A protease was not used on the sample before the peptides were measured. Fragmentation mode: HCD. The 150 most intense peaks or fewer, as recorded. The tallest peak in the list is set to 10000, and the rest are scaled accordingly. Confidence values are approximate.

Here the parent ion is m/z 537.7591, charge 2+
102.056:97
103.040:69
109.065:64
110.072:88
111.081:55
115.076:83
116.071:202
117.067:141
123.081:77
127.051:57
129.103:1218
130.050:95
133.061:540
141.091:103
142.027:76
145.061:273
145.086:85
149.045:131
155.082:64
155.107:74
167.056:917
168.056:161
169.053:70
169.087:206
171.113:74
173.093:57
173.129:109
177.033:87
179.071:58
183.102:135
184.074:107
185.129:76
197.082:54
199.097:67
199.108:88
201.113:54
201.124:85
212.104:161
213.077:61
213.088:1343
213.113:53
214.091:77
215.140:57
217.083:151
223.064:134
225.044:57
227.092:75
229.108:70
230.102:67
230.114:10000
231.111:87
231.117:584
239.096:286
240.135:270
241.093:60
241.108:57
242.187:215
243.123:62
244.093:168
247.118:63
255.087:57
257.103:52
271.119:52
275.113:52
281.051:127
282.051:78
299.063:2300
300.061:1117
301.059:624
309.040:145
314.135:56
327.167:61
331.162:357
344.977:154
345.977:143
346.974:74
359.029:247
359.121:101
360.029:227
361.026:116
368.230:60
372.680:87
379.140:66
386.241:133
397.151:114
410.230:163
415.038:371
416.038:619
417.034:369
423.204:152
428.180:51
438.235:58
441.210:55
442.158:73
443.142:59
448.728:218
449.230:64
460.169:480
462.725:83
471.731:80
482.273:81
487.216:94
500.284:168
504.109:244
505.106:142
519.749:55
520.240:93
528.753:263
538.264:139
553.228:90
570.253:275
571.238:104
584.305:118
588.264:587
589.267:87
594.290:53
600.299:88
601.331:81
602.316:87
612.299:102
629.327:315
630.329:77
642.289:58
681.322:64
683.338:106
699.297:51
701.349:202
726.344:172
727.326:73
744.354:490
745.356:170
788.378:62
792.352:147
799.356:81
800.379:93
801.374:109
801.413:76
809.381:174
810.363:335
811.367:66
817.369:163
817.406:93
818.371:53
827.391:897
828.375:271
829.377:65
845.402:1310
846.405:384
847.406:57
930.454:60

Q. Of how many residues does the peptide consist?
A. A total of 10 residues.

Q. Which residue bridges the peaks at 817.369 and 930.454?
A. The match is leucine or isoleucine (L/I): gap 113.085, residue mass 113.084.

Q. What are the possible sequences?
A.
  GSLKNEDTPN [high, 99%]

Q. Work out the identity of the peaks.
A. immonium E (102.056); a2 (117.067); b2-H2O (127.051); y1 (133.061); b2 (145.061); internal TP-CO (171.113); internal SL-CO (173.129); internal TP (199.108); internal SL (201.124); y2-H2O (212.104); y2-NH3 (213.088); y2-NH3 isotope (214.091); internal DT (217.083); y2 (230.114); y2 isotope (231.117); b3-H2O (240.135); internal LK (242.187); internal NE (244.093); y3-NH3 (314.135); y3 (331.162); internal NED (359.121); b4-H2O (368.230); b7²⁺ (372.680); b4 (386.241); b8²⁺ (423.204); y4-H2O (428.180); internal NEDT (460.169); b9-H2O²⁺ (462.725); b9²⁺ (471.731); b5-H2O (482.273); internal KNED (487.216); b5 (500.284); precursor-H2O²⁺ (528.753); a6 (601.331); b6-NH3 (612.299); b6 (629.327); b6 isotope (630.329); b7-H2O (726.344); b7-NH3 (727.326); b7 (744.354); b7 isotope (745.356); y7-H2O (799.356); y7 (817.369); a8 (817.406); y7 isotope (818.371); b8-H2O (827.391); b8-NH3 (828.375); b8-NH3 isotope (829.377); b8 (845.402); b8 isotope (846.405); b8 2nd isotope (847.406); y8 (930.454)

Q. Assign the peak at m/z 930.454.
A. The ion at m/z 930.454 is y8, corresponding to the last 8 residues (LKNEDTPN), charge 1+.